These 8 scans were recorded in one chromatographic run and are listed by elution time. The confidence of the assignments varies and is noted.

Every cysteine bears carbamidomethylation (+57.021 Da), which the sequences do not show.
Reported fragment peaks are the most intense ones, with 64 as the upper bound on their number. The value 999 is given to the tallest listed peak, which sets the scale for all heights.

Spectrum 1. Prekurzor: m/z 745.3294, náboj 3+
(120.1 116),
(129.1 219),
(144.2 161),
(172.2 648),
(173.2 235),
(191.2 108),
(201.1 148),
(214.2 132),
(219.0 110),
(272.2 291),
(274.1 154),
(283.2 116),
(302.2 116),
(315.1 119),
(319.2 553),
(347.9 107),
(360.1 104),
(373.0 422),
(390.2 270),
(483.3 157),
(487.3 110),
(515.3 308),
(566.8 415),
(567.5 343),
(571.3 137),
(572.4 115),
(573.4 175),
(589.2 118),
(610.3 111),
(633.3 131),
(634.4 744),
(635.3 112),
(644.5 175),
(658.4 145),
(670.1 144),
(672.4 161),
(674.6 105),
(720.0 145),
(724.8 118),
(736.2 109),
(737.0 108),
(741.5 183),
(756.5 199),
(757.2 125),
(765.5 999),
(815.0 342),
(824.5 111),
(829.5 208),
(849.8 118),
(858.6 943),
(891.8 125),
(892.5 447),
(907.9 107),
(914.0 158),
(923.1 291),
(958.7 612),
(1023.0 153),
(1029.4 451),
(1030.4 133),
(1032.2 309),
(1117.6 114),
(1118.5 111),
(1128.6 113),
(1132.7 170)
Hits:
- [+43.0058]-QFAESVGENTVHGSDSADNAR	0.90
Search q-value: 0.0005 | Order not fixed by the main ion series: G7-T10, G13-D15, S16-D18, N19-R21
Fragment annotation: 765.5 [y15++] | 858.6 [y17++] | 172.2 [b1+] | 958.7 [y19++] | 319.2 [b2+] | 1029.4 [y10+] | 892.5 [y9+] | 815.0 [y16++] | 1032.2 [y20++] | 515.3 [y10++] | 923.1 [y18++] | 390.2 [b3+] | 756.5 [y15-H2O++] | 144.2 [a1+] | 633.3 [y6+] | 120.1 [imm F] | 302.2 [b2-NH3+] | 1128.6 [y11+] | 360.1 [y3+]

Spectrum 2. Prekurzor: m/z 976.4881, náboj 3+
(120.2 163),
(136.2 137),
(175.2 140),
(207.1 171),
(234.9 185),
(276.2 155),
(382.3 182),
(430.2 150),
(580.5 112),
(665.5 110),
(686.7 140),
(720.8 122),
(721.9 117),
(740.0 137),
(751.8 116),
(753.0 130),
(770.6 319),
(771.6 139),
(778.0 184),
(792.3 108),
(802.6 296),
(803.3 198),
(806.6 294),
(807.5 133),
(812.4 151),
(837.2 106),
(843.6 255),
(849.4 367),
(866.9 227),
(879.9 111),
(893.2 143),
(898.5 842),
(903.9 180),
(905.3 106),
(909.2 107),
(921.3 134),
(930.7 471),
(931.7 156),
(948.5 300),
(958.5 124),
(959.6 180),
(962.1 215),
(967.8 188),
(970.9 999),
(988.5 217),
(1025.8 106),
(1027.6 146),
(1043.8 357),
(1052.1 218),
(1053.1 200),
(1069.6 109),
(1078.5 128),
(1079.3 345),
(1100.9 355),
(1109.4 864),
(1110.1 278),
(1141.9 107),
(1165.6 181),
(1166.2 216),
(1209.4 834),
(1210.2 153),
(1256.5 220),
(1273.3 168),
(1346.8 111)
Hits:
- AYFQSINQDQKYNTRPSDGLPTGAVR selected as M+1	0.99
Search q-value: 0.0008 | Order not fixed by the main ion series: A1-Y2, Q8-D9, N13-R15, P16-D18, G19-V25
Fragment annotation: 1109.4 [y20++] | 898.5 [y24+++] | 1209.4 [y22++] | 930.7 [y17++] | 849.4 [y23+++] | 1079.3 [b18++] | 770.6 [y8+] | 802.6 [y15++] | 866.9 [y16++] | 1052.1 [y19++] | 234.9 [b2+] | 382.3 [b3+] | 1165.6 [y21++] | 207.1 [a2+] | 1273.3 [y23++] | 120.2 [imm F] | 175.2 [y1+] | 771.6 [y8+ M+1] | 740.0 [y20+++] | 136.2 [imm Y] | 720.8 [y14++] | 1346.8 [y24++] | 1069.6 [y11+]

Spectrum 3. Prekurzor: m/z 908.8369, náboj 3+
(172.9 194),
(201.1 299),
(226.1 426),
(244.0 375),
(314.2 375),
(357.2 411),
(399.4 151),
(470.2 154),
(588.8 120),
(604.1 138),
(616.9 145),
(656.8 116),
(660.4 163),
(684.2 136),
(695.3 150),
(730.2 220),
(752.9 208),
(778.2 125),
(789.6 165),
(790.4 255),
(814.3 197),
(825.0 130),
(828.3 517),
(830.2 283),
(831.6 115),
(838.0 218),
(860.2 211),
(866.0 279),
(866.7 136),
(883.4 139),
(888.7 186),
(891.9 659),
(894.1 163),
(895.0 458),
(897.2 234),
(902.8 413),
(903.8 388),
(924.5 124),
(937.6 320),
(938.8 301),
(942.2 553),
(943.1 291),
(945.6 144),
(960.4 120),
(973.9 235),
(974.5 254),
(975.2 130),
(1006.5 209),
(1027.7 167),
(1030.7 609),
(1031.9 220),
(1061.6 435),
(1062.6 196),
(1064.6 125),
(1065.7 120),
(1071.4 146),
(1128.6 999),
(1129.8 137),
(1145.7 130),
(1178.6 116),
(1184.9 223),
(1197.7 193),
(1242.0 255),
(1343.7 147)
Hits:
- [+43.0058]-SILIDEKTPILVQGITGDKGTFHAK	0.40
Fragment annotation: 891.9 [y17++] | 942.2 [y18++] | 1061.6 [y10+ or b20++] | 226.1 [b2-H2O+] | 357.2 [b3+] | 244.0 [b2+] | 201.1 [y2-NH3+] | 790.4 [y22+++] | 1184.9 [y22++] | 730.2 [y14++] | 1006.5 [y19++] | 660.4 [y6+] | 470.2 [b4+] | 960.4 [y9+]

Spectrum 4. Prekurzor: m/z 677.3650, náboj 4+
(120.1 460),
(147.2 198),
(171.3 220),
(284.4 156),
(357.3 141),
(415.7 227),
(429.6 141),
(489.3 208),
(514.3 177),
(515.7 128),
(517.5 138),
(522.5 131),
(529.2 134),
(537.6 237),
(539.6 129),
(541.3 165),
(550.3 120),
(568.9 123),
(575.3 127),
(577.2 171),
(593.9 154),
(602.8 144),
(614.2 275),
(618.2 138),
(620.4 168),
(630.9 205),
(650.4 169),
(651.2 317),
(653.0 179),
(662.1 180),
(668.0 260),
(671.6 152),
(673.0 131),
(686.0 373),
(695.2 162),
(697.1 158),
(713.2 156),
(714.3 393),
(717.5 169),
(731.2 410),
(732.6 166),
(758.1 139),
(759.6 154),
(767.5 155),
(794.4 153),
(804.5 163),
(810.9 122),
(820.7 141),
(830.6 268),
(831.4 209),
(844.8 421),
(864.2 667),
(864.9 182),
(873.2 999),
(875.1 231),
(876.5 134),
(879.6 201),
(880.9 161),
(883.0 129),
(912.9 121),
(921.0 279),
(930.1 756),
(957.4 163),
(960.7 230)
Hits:
- QDSSMLSVLGTSEALLIRPPHASPAK selected as M+1	0.99
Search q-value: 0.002 | Order not fixed by the main ion series: Q1-L9, S12-E13, A14-L16, P19-A25
Fragment annotation: 873.2 [y17++] | 844.8 [y16++] | 686.0 [y13++] | 537.6 [y10++] | 960.7 [y9+] | 147.2 [y1+] | 804.5 [y8+] | 794.4 [y15++] | 673.0 [precursor-H2O++++]

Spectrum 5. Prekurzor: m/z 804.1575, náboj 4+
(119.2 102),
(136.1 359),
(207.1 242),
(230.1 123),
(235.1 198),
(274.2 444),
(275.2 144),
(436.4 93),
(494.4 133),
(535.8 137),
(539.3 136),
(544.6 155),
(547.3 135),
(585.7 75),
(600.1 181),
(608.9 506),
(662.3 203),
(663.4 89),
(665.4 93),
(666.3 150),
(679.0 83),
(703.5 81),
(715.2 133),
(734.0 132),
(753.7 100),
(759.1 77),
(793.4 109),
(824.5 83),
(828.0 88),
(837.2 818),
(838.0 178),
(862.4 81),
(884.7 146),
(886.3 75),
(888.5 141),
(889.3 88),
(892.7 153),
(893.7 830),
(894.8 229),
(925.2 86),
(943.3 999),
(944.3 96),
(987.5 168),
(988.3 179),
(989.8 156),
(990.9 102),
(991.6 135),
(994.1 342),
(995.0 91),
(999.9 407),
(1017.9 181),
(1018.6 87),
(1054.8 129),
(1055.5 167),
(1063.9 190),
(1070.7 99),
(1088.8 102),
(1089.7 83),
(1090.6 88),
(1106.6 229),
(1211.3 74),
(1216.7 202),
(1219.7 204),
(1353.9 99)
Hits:
- YAN[+0.9840]GRPVEVTQIVLSTQHLDESLDSADVR	0.90
Order not fixed by the main ion series: Y1-A2, N3-E8, T16-Q17, S22-L23, S25-D27, V28-R29
Fragment annotation: 943.3 [y17++] | 893.7 [y16++] | 837.2 [y15++] | 608.9 [b11++] | 274.2 [y2+] | 999.9 [y18++] | 136.1 [imm Y] | 994.1 [y27+++] | 207.1 [a2+] | 1106.6 [y10+] | 1219.7 [y11+] | 662.3 [y6+] | 1216.7 [b11+] | 235.1 [b2+] | 1063.9 [y19++] | 987.5 [b9+] | 884.7 [y24+++ or y16-H2O++] | 888.5 [b8+] | 991.6 [y9+] | 547.3 [y5+] | 494.4 [b9++] | 1054.8 [b19++ or y19-H2O++] | 793.4 [y14++] | 665.4 [b12++] | 663.4 [y6+ M+1] | 889.3 [b8+ M+1] | 828.0 [y15-H2O++] | 679.0 [y12++] | 862.4 [y8+] | 1211.3 [b22-H2O++]

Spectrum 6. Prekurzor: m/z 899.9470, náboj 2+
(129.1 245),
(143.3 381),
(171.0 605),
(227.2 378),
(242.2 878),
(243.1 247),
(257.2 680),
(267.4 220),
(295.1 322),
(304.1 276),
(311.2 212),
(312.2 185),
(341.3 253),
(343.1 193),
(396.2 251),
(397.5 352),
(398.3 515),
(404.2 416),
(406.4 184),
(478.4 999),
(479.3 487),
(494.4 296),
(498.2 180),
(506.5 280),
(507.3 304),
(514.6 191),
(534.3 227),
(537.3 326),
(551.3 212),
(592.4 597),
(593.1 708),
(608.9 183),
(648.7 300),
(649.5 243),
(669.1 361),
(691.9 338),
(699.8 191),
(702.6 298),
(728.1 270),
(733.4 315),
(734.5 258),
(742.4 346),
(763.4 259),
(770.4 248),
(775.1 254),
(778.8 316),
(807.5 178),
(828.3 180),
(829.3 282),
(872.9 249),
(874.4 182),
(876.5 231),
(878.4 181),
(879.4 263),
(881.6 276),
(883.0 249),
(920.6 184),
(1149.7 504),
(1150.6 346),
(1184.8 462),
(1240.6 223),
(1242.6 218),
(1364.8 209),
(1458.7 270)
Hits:
- AGQFFVGATLN[+0.9840]MYPGPK	0.95
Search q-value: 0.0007 | Order not fixed by the main ion series: A1-G2, G7-T9, N11-Y13, P14-K17
Fragment annotation: 257.2 [b3+] | 398.3 [y4+] | 1149.7 [y11+] | 404.2 [b4+] | 1150.6 [y11+ M+1] | 879.4 [b9+] | 129.1 [b2+] | 534.3 [b5-NH3+] | 551.3 [b5+] | 920.6 [y8+] | 807.5 [y7+]

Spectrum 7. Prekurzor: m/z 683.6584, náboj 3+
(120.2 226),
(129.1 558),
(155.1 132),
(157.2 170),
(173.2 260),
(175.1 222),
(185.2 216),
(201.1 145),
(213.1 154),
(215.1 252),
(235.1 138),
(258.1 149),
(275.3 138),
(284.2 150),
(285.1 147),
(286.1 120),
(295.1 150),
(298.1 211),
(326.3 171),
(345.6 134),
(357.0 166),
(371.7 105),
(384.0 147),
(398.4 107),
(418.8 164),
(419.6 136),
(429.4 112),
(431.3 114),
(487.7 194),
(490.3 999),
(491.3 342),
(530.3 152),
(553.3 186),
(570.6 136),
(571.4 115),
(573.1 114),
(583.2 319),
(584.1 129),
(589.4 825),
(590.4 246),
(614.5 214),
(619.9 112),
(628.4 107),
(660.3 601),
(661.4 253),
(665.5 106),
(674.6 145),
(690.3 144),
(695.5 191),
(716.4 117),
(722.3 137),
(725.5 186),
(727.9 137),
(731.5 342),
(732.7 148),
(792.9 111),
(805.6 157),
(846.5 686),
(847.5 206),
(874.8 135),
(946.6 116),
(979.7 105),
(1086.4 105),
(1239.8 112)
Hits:
- [+43.0058]-KMPDLNCDSVDAAVAMIR	0.65
Fragment annotation: 490.3 [y4+] | 589.4 [y5+] | 846.5 [y8+] | 660.3 [y6+] | 731.5 [y7+] | 491.3 [y4+ M+1] | 661.4 [y6+ M+1] | 590.4 [y5+ M+1] | 175.1 [y1+] | 847.5 [y8+ M+1] | 695.5 [b12++] | 157.2 [y1-H2O+] | 258.1 [b4++] | 732.7 [y7+ M+1] | 275.3 [a2+] | 628.4 [b5+] | 371.7 [b6++]

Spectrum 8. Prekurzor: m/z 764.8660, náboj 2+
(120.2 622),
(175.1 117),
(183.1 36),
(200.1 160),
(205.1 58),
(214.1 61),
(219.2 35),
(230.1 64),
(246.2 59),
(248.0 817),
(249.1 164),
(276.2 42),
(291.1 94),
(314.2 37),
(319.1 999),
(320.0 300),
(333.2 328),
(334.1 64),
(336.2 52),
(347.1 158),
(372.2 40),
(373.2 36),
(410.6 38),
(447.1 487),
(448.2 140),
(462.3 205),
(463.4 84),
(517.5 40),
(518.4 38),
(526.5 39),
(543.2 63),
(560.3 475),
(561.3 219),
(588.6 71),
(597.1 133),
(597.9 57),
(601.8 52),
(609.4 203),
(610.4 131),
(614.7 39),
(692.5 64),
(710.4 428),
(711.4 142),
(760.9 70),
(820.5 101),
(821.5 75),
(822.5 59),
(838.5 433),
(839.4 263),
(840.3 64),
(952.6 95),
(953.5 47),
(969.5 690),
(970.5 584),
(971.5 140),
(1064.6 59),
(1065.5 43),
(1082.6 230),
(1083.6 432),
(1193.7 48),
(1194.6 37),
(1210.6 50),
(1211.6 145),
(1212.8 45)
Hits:
- [+43.0058]-GFAQLMQTFESAR	0.90
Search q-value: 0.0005 | Order not fixed by the main ion series: G1-F2
Fragment annotation: 319.1 [b3+] | 248.0 [b2+] | 969.5 [y8+] | 120.2 [imm F] | 447.1 [b4+] | 560.3 [b5+] | 838.5 [y7+] | 710.4 [y6+] | 333.2 [y3+] | 839.4 [y7+ M+1] | 1082.6 [y9+] | 561.3 [b5+ M+1] | 462.3 [y4+] | 609.4 [y5+] | 711.4 [y6+ M+1] | 448.2 [b4+ M+1] | 175.1 [y1+] | 820.5 [y7-H2O+] | 291.1 [a3+] | 463.4 [y4+ M+1] | 230.1 [b2-H2O+] | 692.5 [y6-H2O+] | 543.2 [b5-NH3+] | 1064.6 [y9-H2O+] | 246.2 [y2+] | 1210.6 [y10+] | 1193.7 [y10-NH3+] | 1194.6 [y10-NH3+ M+1]

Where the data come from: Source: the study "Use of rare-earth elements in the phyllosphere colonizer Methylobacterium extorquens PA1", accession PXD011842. The specimen is from Methylorubrum extorquens PA1. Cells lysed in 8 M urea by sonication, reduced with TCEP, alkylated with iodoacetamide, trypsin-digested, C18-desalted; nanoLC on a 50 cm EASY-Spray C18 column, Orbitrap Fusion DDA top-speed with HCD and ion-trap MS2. Cleavage enzyme: trypsin. Fragmentation by HCD; spectra measured on Orbitrap Fusion. Low-resolution MS/MS; allow 0.5 m/z on fragment masses.